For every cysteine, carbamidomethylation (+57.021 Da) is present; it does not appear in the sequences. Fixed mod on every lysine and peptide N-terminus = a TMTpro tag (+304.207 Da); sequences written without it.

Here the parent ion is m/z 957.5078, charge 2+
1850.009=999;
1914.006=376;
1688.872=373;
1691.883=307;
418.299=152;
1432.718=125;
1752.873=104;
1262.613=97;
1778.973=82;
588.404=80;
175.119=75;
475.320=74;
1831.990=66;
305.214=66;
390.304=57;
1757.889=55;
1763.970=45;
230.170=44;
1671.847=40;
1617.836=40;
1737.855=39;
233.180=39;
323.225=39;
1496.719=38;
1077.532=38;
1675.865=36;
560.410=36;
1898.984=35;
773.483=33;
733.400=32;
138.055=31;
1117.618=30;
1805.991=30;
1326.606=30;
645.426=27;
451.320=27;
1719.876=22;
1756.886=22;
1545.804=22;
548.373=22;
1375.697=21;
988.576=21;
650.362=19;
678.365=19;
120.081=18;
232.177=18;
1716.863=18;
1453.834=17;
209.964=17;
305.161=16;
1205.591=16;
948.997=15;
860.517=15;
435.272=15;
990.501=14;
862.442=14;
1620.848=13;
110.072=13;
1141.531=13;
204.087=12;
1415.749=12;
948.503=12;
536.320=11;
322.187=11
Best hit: LGIGQSQEM[+15.9949]NTLFR [0.99]
Matched intensity: 38%
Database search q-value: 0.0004
Observed mass: 1913.001 Da
Interpreted peaks: 120.081 (immonium F), 175.119 (y1), 305.161 (y2-NH3), 305.214 (intact tag), 322.187 (y2), 390.304 (a1), 418.299 (b1), 435.272 (y3), 475.320 (b2), 536.320 (y4), 560.410 (a3), 588.404 (b3), 645.426 (b4), 650.362 (y5), 733.400 (y6-CH4SO), 773.483 (b5), 860.517 (b6), 862.442 (y7-CH4SO), 948.503 (prec-H2O++), 948.997 (prec-NH3++), 988.576 (b7), 990.501 (y8-CH4SO), 1077.532 (y9-CH4SO), 1117.618 (b8), 1141.531 (y9), 1205.591 (y10-CH4SO), 1262.613 (y11-CH4SO), 1326.606 (y11), 1375.697 (y12-CH4SO), 1415.749 (b11-CH4SO), 1432.718 (y13-CH4SO), 1496.719 (y13), 1914.006 (prec)

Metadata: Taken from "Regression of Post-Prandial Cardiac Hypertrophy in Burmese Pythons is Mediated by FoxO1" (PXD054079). The specimen is from Python bivittatus. Experimental condition: material: heart ventricle tissue; mixed: pooled feeding timepoints (TMT multiplex). Proteins were digested with trypsin. The spectra were recorded on Q Exactive HF-X. Processing: isotope clusters collapsed and converted to charge 1; other peaks left as measured.